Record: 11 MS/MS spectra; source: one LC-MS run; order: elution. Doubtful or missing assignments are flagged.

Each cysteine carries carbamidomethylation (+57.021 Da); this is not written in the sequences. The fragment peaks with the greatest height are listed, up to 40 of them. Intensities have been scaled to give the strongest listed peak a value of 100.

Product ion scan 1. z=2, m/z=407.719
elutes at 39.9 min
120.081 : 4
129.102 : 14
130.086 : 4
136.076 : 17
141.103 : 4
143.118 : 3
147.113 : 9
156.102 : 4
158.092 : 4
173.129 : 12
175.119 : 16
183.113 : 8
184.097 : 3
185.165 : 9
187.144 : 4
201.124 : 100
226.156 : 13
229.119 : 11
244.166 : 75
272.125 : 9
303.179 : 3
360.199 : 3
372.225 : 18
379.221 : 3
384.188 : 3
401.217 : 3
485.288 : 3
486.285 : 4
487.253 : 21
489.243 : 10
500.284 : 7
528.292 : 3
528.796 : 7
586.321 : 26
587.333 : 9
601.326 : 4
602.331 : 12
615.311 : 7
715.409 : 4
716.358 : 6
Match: DLVDGAPK (0.99)
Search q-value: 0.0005 | Residues the ladder does not order: D1-L2, G5-A6
Annotated peaks: y1-H2O = 129.102, y1-NH3 = 130.086, y1 = 147.113, a2 = 201.124, y2-H2O = 226.156, b2 = 229.119, y2 = 244.166, internal-VDG = 272.125, y4 = 372.225, y5 = 487.253, y6 = 586.321

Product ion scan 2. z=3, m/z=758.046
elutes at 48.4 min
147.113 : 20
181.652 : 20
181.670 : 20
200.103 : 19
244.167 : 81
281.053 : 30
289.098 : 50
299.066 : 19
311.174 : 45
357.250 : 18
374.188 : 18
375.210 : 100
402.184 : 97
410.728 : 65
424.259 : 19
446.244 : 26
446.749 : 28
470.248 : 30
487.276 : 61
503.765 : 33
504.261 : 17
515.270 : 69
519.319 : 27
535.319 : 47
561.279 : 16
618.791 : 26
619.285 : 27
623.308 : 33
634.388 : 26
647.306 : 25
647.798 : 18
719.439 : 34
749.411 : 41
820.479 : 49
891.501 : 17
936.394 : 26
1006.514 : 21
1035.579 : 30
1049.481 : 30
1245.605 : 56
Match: IRQHVDAADDDGGTTSITATVK with an M+1 precursor (0.99)
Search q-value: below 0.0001 | Residues the ladder does not order: I1-H4, G13-T14, S16-I17, T18-V21
Annotated peaks: y1 = 147.113, b6^2 = 375.210, b7^2 = 410.728, b8^2 = 446.244, b8^2 iso1 = 446.749, b9^2 = 503.765, y5 = 519.319, b4 = 535.319, b10^2 = 561.279, b11^2 = 618.791, b5 = 634.388, b12^2 = 647.306, y7 = 719.439, b6 = 749.411, y8 = 820.479, b8 = 891.501, b9 = 1006.514, y11 = 1035.579

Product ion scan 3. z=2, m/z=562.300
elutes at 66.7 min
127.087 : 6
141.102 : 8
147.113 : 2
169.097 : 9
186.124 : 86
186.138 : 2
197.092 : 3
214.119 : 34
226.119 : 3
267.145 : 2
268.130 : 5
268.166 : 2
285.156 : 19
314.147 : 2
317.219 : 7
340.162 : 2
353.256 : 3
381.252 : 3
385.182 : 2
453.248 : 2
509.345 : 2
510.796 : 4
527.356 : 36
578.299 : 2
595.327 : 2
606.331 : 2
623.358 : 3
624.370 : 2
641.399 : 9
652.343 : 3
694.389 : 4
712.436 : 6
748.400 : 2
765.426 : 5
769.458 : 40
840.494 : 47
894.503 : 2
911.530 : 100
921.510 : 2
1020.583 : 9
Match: no confident match

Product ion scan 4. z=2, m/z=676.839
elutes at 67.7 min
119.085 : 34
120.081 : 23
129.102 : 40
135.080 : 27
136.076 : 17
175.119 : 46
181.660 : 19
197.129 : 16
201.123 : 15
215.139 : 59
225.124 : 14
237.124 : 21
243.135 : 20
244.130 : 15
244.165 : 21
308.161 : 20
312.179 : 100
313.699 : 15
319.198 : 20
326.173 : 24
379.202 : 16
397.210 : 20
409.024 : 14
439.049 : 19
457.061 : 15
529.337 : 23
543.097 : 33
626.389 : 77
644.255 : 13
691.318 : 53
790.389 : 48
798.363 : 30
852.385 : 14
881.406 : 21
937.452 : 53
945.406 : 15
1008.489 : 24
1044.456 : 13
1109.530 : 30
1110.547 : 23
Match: ELTAFVTYDHR with an M+1 precursor (0.99)
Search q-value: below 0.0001 | Residues the ladder does not order: E1-L2, T7-D9
Annotated peaks: imm(F) = 120.081, imm(Y) = 136.076, y1 = 175.119, internal-VT = 201.123, a2 = 215.139, b2-H2O = 225.124, b2 = 243.135, y2 = 312.179, b3-H2O = 326.173, b4-H2O = 397.210, y5 = 691.318, y6 = 790.389, y7 = 937.452, y8 = 1008.489, y9 = 1109.530

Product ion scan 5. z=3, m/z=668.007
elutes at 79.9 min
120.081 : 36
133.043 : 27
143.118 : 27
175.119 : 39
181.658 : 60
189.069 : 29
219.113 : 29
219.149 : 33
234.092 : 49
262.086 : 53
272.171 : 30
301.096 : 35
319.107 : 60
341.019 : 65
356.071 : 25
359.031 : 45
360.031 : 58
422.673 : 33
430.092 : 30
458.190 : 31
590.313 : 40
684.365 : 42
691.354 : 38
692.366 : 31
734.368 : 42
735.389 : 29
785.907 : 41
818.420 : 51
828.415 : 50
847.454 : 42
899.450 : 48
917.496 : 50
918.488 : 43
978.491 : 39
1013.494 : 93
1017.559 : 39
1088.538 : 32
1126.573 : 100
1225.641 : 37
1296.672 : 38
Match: CTGLTTAAVINAHTATGWR with an M+1 precursor (0.99)
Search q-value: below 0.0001 | Residues the ladder does not order: C1-T2, L4-T6, A15-W18
Annotated peaks: a1 = 133.043, y1 = 175.119, a2 = 234.092, b2 = 262.086, b3-H2O = 301.096, b3 = 319.107, y5 = 590.313, y13^2 = 684.365, y6 = 691.354, y7 = 828.415, y8 = 899.450, y9 = 1013.494, y10 = 1126.573, y11 = 1225.641, y12 = 1296.672

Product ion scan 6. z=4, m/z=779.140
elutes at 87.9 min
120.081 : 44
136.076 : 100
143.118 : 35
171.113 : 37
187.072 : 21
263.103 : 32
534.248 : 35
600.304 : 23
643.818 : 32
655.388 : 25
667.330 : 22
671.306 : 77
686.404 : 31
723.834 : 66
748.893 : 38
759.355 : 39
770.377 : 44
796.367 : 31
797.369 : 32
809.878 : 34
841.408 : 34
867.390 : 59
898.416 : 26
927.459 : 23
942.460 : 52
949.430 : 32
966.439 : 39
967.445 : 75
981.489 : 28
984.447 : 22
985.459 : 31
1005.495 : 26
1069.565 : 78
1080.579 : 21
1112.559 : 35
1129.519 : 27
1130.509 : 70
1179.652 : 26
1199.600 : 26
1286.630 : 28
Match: VAYTLGLHGPAVTVDTACSSGLTAVHQACR with an M+1 precursor (0.99)
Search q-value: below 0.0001 | Residues the ladder does not order: V1-A2, Y3-A11, T13-V14, G21-L22, Q27-R30
Annotated peaks: imm(Y) = 136.076, a2 = 143.118, b2 = 171.113, y4 = 534.248, y11^2 = 600.304, y12^2 = 643.818, y5 = 671.306, y13^2 = 723.834, y14^2 = 759.355, y6 = 770.377, y15^2 = 809.878, y7 = 841.408, y16^2 = 867.390, y8 = 942.460, y18^2 = 967.445, y28^3 = 981.489, b11 = 1080.579, y10 = 1112.559, b12 = 1179.652, y11 = 1199.600, y12 = 1286.630

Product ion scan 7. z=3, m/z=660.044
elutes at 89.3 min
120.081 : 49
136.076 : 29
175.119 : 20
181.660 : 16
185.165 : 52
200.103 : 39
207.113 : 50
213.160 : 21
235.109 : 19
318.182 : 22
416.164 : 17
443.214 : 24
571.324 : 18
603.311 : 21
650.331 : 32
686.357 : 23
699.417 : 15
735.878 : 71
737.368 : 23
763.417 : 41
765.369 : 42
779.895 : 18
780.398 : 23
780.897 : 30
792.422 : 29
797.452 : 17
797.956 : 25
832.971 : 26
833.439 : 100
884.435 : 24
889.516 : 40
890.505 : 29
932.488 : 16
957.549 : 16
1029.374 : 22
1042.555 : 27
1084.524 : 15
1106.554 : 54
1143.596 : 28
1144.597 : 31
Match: AQLAALVDHTLLKPETTR with an M+1 precursor (0.85)
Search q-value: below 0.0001 | Residues the ladder does not order: A1-Q2, A5-K13, P14-T17
Annotated peaks: y1 = 175.119, b2 = 200.103, y5 = 603.311, y14^2 = 797.452, y14^2 iso1 = 797.956, y15^2 = 832.971, y16^2 = 889.516

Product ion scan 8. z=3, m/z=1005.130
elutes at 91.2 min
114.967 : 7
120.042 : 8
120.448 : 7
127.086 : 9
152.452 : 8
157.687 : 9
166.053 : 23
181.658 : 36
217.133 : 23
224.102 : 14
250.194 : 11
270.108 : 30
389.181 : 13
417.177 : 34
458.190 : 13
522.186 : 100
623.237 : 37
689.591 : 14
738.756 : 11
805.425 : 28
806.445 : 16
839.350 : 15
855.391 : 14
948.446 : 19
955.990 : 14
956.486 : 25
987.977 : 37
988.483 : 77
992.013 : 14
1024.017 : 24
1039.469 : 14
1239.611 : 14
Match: DGPFGDYSQAPPELRPDPTHVITPDGSM[+15.9949] with an M+1 precursor (0.60)
Annotated peaks: y1 = 166.053, b3 = 270.108, a4 = 389.181, b4 = 417.177, y5-CH4SO = 458.190, y5 = 522.186, y6 = 623.237, b16-H2O^2 = 855.391, y18^2 = 987.977, y18^2 iso1 = 988.483

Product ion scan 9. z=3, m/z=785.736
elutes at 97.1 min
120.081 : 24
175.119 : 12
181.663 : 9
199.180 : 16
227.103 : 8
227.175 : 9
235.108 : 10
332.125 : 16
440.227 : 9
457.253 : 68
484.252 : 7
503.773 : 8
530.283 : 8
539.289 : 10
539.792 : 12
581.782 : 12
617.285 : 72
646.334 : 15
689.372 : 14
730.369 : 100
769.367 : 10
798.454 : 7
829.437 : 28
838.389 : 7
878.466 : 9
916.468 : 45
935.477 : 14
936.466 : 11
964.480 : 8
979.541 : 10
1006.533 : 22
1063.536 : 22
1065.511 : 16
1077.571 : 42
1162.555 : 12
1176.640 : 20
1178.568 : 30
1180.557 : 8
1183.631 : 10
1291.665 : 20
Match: LLTDLHNAGAAVDFSVLCPQGR with an M+1 precursor (0.99)
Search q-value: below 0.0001 | Residues the ladder does not order: T3-A8, G9-A10, P19-G21
Annotated peaks: imm(F) = 120.081, y1 = 175.119, a2 = 199.180, b2 = 227.175, internal-FS = 235.108, y4-NH3 = 440.227, y4 = 457.253, b10^2 = 503.773, b11-H2O^2 = 530.283, b11^2 = 539.289, b11^2 iso1 = 539.792, y5 = 617.285, b13^2 = 646.334, y6 = 730.369, y7 = 829.437, b8 = 878.466, y8 = 916.468, b10 = 1006.533, y9 = 1063.536, b11 = 1077.571, b12 = 1176.640, y10 = 1178.568, b13 = 1291.665

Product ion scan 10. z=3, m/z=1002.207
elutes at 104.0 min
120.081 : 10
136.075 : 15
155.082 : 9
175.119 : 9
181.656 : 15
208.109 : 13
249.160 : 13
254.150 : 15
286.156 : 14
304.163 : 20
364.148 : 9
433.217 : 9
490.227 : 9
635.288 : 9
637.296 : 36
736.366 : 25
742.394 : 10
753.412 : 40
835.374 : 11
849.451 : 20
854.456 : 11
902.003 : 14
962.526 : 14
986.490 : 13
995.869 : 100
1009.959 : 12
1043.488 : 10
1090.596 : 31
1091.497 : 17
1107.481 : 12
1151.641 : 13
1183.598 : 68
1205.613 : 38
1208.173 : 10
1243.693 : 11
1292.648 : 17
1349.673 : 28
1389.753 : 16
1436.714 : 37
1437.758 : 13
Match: QPYEALGGTRPGLIPGVIPTMTPPPGMVR with an M+2 precursor (0.60)
Annotated peaks: imm(Y) = 136.075, y1 = 175.119, b2-H2O = 208.109, internal-PGV = 254.150, internal-YEA = 364.148, y7 = 753.412, y8 = 854.456, precursor-NH3^3 = 995.869, y11 = 1183.598

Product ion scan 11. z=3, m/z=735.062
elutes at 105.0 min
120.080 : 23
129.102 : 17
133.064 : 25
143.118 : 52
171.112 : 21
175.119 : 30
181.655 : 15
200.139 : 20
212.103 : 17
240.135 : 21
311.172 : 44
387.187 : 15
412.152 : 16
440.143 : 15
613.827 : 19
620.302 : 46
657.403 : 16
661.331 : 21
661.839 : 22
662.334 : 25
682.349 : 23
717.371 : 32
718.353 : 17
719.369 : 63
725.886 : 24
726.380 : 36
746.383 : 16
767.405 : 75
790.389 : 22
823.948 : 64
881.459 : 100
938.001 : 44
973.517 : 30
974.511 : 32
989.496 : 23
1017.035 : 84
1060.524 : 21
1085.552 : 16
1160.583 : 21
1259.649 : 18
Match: no peptide assigned

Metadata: The biological material was derived from Mycobacterium tuberculosis H37Rv. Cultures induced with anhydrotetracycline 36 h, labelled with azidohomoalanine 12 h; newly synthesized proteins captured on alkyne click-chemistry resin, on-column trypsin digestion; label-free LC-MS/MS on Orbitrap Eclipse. Protein digestion was performed with trypsin. Acquired on Orbitrap Eclipse.